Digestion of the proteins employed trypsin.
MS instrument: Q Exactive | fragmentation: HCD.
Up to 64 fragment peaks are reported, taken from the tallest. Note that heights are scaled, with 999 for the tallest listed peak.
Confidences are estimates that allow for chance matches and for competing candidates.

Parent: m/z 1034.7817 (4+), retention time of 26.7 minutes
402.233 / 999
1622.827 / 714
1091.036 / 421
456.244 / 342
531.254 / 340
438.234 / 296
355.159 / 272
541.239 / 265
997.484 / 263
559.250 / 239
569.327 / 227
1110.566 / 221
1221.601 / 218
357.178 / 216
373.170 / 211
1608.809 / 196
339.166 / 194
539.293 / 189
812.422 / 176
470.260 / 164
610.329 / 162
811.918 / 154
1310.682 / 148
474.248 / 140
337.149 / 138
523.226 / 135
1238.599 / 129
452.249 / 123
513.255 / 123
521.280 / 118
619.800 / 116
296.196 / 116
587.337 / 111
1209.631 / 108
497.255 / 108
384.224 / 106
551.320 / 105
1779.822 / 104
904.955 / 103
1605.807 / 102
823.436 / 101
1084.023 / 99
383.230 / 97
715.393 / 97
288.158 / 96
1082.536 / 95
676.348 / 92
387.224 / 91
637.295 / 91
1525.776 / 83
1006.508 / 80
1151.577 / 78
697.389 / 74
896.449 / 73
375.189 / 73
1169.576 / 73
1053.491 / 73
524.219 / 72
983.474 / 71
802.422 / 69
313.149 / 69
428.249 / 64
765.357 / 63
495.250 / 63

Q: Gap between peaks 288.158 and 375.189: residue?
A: With a residue mass of 87.032, serine (S) matches the gap of 87.031.

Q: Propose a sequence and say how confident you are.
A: TVSSVLQSGFYSLSSLVTVPSSTWPSQTVIC[+71.0371]NVAHPASK
Probability: 90%

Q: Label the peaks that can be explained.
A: 402.233 y4 | 1622.827 y15 | 1091.036 y20^2 | 456.244 b5-18 | 997.484 y9 | 559.250 internal-PSSTW | 569.327 b6-18 | 1110.566 y10 | 1221.601 y34^3 | 357.178 b4-18 | 373.170 internal-PSST | 539.293 y5 | 812.422 y15^2 M+1 | 610.329 y6 | 811.918 y15^2 | 1310.682 y12 | 474.248 b5 | 1238.599 b12-18 | 521.280 y5-18 | 587.337 b6 | 1209.631 y11 | 384.224 y4-18 | 904.955 y16^2 | 1605.807 y15-17 | 823.436 y8 | 715.393 b7 | 288.158 b3 | 1082.536 y20-17^2 | 387.224 internal-SSVL | 1525.776 y14 | 1006.508 b10 | 1151.577 b11-18 | 697.389 b7-18 | 896.449 y16-17^2 | 375.189 b4 | 1169.576 b11 | 802.422 b8 | 313.149 internal-PSQ | 428.249 internal-SVLQ

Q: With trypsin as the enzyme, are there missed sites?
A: No missed cleavages.

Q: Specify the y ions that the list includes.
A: y4, y5, y6, y8, y9, y10, y11, y12, y14, y15, y16, y20 and y34.

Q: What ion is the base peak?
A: Ion y4 is the peak at m/z 402.233: the last 4 residues (PASK), charge 1+.

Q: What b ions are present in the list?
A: b3, b4, b5, b6, b7, b8, b10 and b11.